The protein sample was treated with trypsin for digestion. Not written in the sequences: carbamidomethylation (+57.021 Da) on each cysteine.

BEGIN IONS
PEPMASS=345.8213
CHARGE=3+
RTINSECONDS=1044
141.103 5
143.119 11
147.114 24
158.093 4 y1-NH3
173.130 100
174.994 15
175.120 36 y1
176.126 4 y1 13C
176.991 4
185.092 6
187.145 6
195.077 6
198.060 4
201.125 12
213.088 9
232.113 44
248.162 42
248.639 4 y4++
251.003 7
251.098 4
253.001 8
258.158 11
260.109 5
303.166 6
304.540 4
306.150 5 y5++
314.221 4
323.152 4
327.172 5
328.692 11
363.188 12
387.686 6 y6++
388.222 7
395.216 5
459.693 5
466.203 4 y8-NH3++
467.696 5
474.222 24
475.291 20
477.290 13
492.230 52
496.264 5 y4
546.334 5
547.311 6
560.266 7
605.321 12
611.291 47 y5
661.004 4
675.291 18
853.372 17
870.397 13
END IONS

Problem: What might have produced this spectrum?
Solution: {"SSSYDPHSR": "strong"}

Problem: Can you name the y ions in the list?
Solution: y1, y4, y5 and y6.